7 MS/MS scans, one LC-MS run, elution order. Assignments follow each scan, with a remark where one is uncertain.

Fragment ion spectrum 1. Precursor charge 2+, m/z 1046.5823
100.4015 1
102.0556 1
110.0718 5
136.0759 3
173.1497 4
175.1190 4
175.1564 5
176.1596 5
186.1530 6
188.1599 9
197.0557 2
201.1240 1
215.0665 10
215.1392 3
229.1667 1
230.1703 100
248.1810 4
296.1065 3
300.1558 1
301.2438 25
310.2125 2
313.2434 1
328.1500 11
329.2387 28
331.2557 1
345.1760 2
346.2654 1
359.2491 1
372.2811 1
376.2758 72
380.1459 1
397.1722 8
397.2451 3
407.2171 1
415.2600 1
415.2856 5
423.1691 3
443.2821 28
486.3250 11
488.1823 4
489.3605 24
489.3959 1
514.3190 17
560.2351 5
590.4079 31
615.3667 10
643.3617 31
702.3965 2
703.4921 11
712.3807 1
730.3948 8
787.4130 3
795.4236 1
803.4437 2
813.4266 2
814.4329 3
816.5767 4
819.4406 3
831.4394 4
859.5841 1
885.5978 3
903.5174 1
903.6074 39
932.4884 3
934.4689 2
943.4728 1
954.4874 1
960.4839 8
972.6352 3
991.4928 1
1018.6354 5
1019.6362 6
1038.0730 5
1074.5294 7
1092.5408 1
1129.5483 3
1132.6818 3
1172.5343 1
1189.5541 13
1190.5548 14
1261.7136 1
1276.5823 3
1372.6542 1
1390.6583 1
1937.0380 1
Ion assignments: 376.2758 is y1 +K[TMT6plex] | 489.3605 is y2 +I | 590.4079 is y3 +T | 703.4921 is y4 +L | 816.5767 is y5 +L | 903.6074 is y6 +S | 1018.6354 is y7 +N[Deamidated] | 1132.6818 is y8 +N | 1261.7136 is y9 +E | 329.2387 is b1 +[TMT6plex]-V | 443.2821 is b2 +N | 514.3190 is b3 +A | 643.3617 is b4 +E | 730.3948 is b5 +S | 831.4394 is b6 +T | 960.4839 is b7 +E | 1074.5294 is b8 +N | 1189.5541 is b9 +N[Deamidated] | 1276.5823 is b10 +S | 359.2491 is y1-17 | 885.5978 is y6-18 | 712.3807 is b5-18 | 813.4266 is b6-18 | 1172.5343 is b9-17 | 1372.6542 is b11-17 | 301.2438 is a1 | 415.2856 is a2 | 486.3250 is a3 | 615.3667 is a4 | 702.3965 is a5 | 803.4437 is a6 | 932.4884 is a7 | 1038.0730 is p-17(2+) | 201.1240 is SL internal | 215.1392 is LT internal | 102.0556 is Imm-E | 230.1703 is cleaved tag | 1019.6362 is y7 isotope | 1190.5548 is b9 isotope
Peptide candidates:
- [TMT6plex]-VNAESTENN[Deamidated]SLLTIK[TMT6plex] (confident)
Theoretical neutral mass: 2091.1465 Da; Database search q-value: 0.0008; Source protein: Titin (Ttn, A2ASS6); Protein positions: 23983-23997

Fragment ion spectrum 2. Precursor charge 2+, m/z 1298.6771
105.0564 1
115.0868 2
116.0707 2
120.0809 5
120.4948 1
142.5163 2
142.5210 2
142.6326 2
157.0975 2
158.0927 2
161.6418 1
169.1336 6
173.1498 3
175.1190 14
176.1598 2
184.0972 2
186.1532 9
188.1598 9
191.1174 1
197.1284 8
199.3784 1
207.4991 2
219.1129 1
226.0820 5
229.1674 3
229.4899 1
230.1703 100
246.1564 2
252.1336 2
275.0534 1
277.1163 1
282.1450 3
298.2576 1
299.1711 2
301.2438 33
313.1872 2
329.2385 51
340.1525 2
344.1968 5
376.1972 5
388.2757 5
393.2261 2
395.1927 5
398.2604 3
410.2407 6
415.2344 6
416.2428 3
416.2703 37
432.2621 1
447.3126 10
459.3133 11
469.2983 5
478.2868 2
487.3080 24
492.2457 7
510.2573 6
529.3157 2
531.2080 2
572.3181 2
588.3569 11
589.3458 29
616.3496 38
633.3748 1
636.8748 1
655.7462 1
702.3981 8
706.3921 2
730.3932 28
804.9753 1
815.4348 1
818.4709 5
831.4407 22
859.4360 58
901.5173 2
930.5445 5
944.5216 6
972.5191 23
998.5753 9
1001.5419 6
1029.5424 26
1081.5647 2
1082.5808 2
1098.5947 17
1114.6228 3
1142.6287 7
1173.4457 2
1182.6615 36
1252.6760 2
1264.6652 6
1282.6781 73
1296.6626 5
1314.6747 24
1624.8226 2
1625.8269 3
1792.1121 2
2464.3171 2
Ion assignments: 175.1190 is y1 +R | 246.1564 is y2 +A | 393.2261 is y3 +F | 589.3458 is y5 +PV | 1001.5419 is y8 +PSK[Succinyl] | 1098.5947 is y9 +P | 1282.6781 is y11 +PS | 1624.8226 is y15 | 329.2385 is b1 +[TMT6plex]-V | 416.2703 is b2 +S | 487.3080 is b3 +A | 616.3496 is b4 +E | 730.3932 is b5 +N | 859.4360 is b6 +E | 972.5191 is b7 +I | 1029.5424 is b8 +G | 1142.6287 is b9 +I | 1314.6747 is b11 +GD | 158.0927 is y1-17 | 376.1972 is y3-17 | 572.3181 is y5-17 | 1081.5647 is y9-17 | 1264.6652 is y11-18 | 398.2604 is b2-18 | 469.2983 is b3-18 | 1296.6626 is b11-18 | 301.2438 is a1 | 388.2757 is a2 | 459.3133 is a3 | 588.3569 is a4 | 702.3981 is a5 | 831.4407 is a6 | 944.5216 is a7 | 169.1336 is PV-28 internal | 191.1174 is FA-28 internal | 197.1284 is PV internal | 219.1129 is FA internal | 282.1450 is PSP internal | 344.1968 is PVF internal | 415.2344 is PVFA internal | 510.2573 is PPSK[Succinyl] internal | 120.0809 is Imm-F | 230.1703 is cleaved tag | 1625.8269 is y15 isotope
Peptide candidates:
- [TMT6plex]-VSAENEIGIGDPSPPSK[Succinyl]PVFAR (probable)
Theoretical neutral mass: 2595.3383 Da; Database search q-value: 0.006; Source protein: Titin (Ttn, A2ASS6); Protein positions: 18875-18896

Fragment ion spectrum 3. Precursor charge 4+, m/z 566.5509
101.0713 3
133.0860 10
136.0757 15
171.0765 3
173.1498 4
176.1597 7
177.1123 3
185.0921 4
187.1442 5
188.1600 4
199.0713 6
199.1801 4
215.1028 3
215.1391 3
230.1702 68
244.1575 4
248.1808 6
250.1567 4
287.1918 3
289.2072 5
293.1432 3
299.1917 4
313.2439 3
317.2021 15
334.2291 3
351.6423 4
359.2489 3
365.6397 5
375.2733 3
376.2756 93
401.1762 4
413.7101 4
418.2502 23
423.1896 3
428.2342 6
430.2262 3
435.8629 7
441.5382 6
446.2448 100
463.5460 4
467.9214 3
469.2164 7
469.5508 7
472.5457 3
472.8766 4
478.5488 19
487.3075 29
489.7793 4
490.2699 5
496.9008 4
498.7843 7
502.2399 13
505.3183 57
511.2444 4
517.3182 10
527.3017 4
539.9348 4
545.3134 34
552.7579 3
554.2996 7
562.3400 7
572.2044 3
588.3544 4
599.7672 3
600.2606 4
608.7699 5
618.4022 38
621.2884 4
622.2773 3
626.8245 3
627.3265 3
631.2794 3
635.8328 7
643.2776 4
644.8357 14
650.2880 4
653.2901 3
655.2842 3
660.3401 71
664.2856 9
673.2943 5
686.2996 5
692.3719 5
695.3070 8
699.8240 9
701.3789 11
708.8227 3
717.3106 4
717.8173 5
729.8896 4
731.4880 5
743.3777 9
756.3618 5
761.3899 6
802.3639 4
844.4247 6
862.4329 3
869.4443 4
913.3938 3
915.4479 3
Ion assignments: 376.2756 is y1 +K[TMT6plex] | 505.3183 is y2 +E | 618.4022 is y3 +L | 731.4880 is y4 +L | 644.8357 is y8(2+) | 701.3789 is y9(2+) +L | 317.2021 is b1 +[TMT6plex]-S | 446.2448 is b2 +E | 545.3134 is b3 +V | 660.3401 is b4 +D | 761.3899 is b5 +T | 862.4329 is b6 +T | 359.2489 is y1-17 | 487.3075 is y2-18 | 244.1575 is y2-18(2+) | 554.2996 is y7-18(2+) | 635.8328 is y8-18(2+) | 692.3719 is y9-18(2+) | 428.2342 is b2-18 | 527.3017 is b3-18 | 743.3777 is b5-18 | 844.4247 is b6-18 | 289.2072 is a1 | 418.2502 is a2 | 517.3182 is a3 | 187.1442 is TL-28 internal | 215.1028 is VD internal | 215.1391 is TL internal | 572.2044 is LYE[Cation:Ca]Q internal | 101.0713 is Imm-Q | 136.0757 is Imm-Y | 230.1702 is cleaved tag
Peptide candidates:
- [TMT6plex]-SEVDTTLYEQVLLEK[TMT6plex] and a calcium ion in place of two protons (+37.947 Da), position not fixed by the fragments (probable)
Source protein: Anoctamin-10 (Ano10, Q8BH79); Protein positions: 472-486

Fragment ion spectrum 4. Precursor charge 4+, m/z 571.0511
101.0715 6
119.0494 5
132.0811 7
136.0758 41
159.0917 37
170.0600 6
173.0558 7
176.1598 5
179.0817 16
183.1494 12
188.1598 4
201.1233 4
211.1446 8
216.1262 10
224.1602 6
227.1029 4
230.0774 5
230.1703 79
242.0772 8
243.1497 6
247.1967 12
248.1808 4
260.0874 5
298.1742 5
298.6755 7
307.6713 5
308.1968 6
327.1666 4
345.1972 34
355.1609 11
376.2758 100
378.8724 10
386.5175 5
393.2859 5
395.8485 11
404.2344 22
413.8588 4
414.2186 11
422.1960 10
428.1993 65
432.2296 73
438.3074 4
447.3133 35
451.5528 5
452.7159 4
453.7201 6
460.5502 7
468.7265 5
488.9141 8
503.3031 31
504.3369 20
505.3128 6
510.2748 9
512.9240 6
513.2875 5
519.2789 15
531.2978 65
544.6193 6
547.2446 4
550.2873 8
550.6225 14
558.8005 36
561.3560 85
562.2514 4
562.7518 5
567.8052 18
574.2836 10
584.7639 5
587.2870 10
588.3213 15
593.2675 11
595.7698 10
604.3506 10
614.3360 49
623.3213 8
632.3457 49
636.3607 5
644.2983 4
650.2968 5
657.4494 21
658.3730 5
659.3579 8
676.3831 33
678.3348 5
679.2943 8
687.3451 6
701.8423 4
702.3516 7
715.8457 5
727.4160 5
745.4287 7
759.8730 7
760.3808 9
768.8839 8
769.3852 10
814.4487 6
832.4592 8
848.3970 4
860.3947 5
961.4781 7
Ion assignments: 376.2758 is y1 +K[TMT6plex] | 447.3133 is y2 +A | 224.1602 is y2(2+) | 504.3369 is y3 +G | 561.3560 is y4 +G | 519.2789 is y8(2+) | 567.8052 is y9(2+) +P | 768.8839 is y12(2+) +SWE | 345.1972 is b1 +[TMT6plex]-D | 432.2296 is b2 +S | 531.2978 is b3 +V | 632.3457 is b4 +T | 745.4287 is b5 +L | 832.4592 is b6 +S | 510.2748 is y8-18(2+) | 558.8005 is y9-18(2+) | 623.3213 is y10-18(2+) | 759.8730 is y12-18(2+) | 513.2875 is b3-18 | 614.3360 is b4-18 | 727.4160 is b5-18 | 814.4487 is b6-18 | 404.2344 is a2 | 503.3031 is a3 | 604.3506 is a4 | 183.1494 is PL-28 internal | 201.1233 is VT internal | 211.1446 is PL internal | 227.1029 is EP internal | 308.1968 is PPL internal | 159.0917 is Imm-W | 230.1703 is cleaved tag | 760.3808 is y12-18(2+) isotope | 769.3852 is y12(2+) isotope
Peptide candidates:
- [TMT6plex]-DSVTLSWEPPLIDGGAK[TMT6plex] with a calcium ion in place of two protons (+37.947 Da) (unlocalised) (probable)
Source protein: Titin (Ttn, A2ASS6); Protein positions: 27002-27018

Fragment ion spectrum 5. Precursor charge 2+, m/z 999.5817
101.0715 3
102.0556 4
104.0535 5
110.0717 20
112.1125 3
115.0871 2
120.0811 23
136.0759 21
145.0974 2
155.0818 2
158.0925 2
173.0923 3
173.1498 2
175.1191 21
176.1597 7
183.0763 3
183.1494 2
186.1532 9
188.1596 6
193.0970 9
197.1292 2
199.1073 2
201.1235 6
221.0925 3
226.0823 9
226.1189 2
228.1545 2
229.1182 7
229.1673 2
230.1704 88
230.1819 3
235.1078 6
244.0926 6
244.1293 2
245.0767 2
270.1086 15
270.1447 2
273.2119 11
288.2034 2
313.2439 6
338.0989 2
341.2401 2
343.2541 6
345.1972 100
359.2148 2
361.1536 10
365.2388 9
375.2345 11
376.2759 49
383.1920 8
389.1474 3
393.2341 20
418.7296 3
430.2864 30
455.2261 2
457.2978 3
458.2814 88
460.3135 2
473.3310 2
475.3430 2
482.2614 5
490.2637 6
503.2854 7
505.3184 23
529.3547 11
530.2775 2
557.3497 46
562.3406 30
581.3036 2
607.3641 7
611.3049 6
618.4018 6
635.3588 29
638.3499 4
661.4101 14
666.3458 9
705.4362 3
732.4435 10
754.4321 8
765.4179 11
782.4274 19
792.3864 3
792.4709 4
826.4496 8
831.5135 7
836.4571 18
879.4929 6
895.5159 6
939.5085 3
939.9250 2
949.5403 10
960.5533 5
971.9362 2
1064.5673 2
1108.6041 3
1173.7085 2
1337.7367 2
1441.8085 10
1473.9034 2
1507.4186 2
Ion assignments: -
Peptide candidates: unidentified

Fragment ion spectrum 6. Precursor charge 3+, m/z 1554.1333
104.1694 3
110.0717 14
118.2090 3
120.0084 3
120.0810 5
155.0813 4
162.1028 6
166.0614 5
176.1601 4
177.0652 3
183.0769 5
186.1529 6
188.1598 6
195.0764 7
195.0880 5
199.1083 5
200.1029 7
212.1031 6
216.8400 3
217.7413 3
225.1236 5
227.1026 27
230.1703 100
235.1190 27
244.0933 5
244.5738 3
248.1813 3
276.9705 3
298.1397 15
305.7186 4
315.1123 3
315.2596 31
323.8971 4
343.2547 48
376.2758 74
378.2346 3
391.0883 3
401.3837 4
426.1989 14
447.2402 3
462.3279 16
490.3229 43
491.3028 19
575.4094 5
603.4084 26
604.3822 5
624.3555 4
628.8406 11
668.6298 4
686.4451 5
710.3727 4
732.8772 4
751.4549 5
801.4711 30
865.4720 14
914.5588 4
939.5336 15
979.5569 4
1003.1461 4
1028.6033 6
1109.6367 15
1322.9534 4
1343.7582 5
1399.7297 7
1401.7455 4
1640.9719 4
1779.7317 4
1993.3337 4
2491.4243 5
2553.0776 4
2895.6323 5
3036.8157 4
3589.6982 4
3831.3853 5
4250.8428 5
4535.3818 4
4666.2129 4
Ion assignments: 376.2758 is y1 +K[TMT6plex] | 491.3028 is y2 +D | 604.3822 is y3 +I | 751.4549 is y4 +F | 939.5336 is y6 +ST | 1109.6367 is y8 +GI | 1343.7582 is y10 +PH | 343.2547 is b1 +[TMT6plex]-I | 490.3229 is b2 +F | 603.4084 is b3 +L | 865.4720 is b5 +M[Oxidation]D | 686.4451 is b4-64 | 801.4711 is b5-64 | 914.5588 is b6-64 | 1028.6033 is b7-64 | 3589.6982 is b31-17 | 315.2596 is a1 | 462.3279 is a2 | 575.4094 is a3 | 195.0880 is HG internal | 199.1083 is PE-28 internal | 200.1029 is AQ internal | 212.1031 is NP internal | 227.1026 is PE internal | 235.1190 is PH internal | 244.0933 is NE internal | 298.1397 is PEA internal | 426.1989 is PEAQ internal | 110.0717 is Imm-H | 120.0810 is Imm-F | 230.1703 is cleaved tag
Peptide candidates:
- [TMT6plex]-IFLM[Oxidation]DLNEQNPEAQALEISGGLDQESLNPHGISTFIDK[TMT6plex] isolated at M+2 (likely)

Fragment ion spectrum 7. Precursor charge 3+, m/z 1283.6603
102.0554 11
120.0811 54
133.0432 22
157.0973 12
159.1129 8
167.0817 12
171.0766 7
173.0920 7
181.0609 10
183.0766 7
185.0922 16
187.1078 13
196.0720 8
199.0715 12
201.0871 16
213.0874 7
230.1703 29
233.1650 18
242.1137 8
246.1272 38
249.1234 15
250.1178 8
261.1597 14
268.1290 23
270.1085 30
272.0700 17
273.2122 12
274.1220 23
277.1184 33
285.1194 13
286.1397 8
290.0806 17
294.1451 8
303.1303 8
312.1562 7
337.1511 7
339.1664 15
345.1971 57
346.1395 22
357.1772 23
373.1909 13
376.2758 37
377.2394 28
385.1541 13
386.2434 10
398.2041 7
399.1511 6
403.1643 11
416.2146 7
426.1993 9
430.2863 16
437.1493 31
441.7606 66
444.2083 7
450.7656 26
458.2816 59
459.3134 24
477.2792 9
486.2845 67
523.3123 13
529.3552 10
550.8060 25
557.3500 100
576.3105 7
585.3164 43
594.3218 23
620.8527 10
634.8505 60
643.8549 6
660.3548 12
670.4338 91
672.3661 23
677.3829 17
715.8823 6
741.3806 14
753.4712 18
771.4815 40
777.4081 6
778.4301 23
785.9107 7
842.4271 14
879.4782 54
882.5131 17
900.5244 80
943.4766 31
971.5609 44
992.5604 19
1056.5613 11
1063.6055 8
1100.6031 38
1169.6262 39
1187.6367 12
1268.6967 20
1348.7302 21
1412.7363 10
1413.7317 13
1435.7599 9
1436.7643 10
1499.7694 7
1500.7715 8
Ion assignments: 376.2758 is y1 +K[TMT6plex] | 523.3123 is y2 +M[Oxidation] | 741.3806 is y3 +W[Dioxidation] | 842.4271 is y4 +T | 943.4766 is y5 +T | 1056.5613 is y6 +I | 1412.7363 is y10 | 1499.7694 is y11 +S | 345.1971 is b1 +[TMT6plex]-D | 458.2816 is b2 +I | 557.3500 is b3 +V | 670.4338 is b4 +L | 771.4815 is b5 +T | 900.5244 is b6 +E | 971.5609 is b7 +A | 1100.6031 is b8 +E | 1187.6367 is b9 +S | 459.3134 is y2-64 | 677.3829 is y3-64 | 778.4301 is y4-64 | 879.4782 is y5-64 | 992.5604 is y6-64 | 1063.6055 is y7-64 | 1348.7302 is y10-64 | 1435.7599 is y11-64 | 753.4712 is b5-18 | 882.5131 is b6-18 | 1169.6262 is b9-18 | 1268.6967 is b10-18 | 430.2863 is a2 | 529.3552 is a3 | 268.1290 is PST-18 internal | 286.1397 is PST internal | 303.1303 is GSSA internal | 357.1772 is PSTA internal | 373.1909 is C[Carbamidomethyl]LV internal | 385.1541 is EC[Carbamidomethyl]L-18 internal | 403.1643 is EC[Carbamidomethyl]L internal | 437.1493 is FEC[Carbamidomethyl] internal | 102.0554 is Imm-E | 120.0811 is Imm-F | 133.0432 is Imm-C(cam) | 230.1703 is cleaved tag | 1413.7317 is y10 isotope | 1436.7643 is y11-64 isotope | 1500.7715 is y11 isotope
Peptide candidates:
- [TMT6plex]-DIVLTEAESVGSSAIFEC[Carbamidomethyl]LVSPSTAITTW[Dioxidation]M[Oxidation]K[TMT6plex] (probable)
Theoretical neutral mass: 3847.9517 Da; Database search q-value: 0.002; Source protein: Titin (Ttn, A2ASS6); Protein positions: 12912-12942

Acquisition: The sample is from Mus musculus. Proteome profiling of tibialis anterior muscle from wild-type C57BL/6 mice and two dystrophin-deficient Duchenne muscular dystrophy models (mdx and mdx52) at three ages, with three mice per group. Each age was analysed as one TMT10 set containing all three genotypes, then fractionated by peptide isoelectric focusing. The sample: strain: C57BL/6 background; material: tibialis anterior muscle; health: mixed: healthy and Duchenne muscular dystrophy models; time: 80 weeks of age; multiplexed genotypes: wild type, mdx, mdx52 (3 mice each); fraction: IEF fraction 16. Proteins were subjected to digestion with trypsin. Spectra were acquired by HCD fragmentation; the instrument was Q Exactive.